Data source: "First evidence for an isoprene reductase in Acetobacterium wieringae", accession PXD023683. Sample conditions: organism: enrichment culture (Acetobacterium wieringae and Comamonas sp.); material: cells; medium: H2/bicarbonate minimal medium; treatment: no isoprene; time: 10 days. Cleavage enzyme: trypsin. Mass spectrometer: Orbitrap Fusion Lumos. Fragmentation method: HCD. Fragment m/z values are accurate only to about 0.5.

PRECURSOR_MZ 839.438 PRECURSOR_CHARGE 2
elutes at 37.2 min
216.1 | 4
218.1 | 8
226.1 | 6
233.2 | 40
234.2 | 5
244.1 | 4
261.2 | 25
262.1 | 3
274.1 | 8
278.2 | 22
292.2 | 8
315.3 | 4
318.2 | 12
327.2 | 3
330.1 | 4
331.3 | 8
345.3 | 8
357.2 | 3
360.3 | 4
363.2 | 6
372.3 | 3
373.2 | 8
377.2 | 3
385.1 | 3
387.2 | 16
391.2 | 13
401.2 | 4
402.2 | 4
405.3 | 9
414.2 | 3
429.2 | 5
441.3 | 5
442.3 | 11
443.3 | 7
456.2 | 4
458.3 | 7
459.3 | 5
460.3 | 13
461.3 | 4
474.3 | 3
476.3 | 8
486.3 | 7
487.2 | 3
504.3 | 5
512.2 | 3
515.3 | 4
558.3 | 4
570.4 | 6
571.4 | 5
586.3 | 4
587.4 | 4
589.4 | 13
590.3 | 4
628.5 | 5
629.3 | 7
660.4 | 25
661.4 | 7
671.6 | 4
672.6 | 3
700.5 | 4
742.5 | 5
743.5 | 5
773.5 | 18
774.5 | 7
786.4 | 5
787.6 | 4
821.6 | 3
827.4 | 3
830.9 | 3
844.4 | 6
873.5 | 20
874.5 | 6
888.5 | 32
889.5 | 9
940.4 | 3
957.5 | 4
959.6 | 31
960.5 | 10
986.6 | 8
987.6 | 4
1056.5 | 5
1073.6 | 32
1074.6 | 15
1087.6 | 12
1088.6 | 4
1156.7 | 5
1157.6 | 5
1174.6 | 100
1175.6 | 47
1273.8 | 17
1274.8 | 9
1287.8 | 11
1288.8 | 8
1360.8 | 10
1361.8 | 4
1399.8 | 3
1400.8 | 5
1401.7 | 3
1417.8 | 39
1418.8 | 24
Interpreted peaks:
- 218.1: y2
- 233.2: a2
- 261.2: b2
- 318.2: b3
- 331.3: y3
- 377.2: a4
- 387.2: b4-H2O
- 405.3: b4
- 442.3: y4-H2O
- 460.3: y4
- 461.3: y4 iso1
- 476.3: a5
- 486.3: b5-H2O
- 504.3: b5
- 587.4: b6-H2O
- 589.4: y5
- 590.3: y5 iso1
- 660.4: y6
- 661.4: y6 iso1
- 773.5: y7
- 774.5: y7 iso1
- 888.5: y8
- 889.5: y8 iso1
- 959.6: y9
- 960.5: y9 iso1
- 1073.6: y10
- 1074.6: y10 iso1
- 1156.7: y11-H2O
- 1157.6: y11-NH3
- 1174.6: y11
- 1175.6: y11 iso1
- 1273.8: y12
- 1274.8: y12 iso1
- 1360.8: y13
- 1361.8: y13 iso1
- 1399.8: y14-H2O
- 1400.8: y14-NH3
- 1401.7: y14-NH3 iso1
- 1417.8: y14
- 1418.8: y14 iso1
Candidate: LFGSVTNADIAEELAK, 0.99
Monoisotopic mass: 1676.8621 Da
Matched intensity: 66%
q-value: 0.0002
Precursor neutral mass: 1676.861 Da
Stretches of unproven order: L1-F2, A15-K16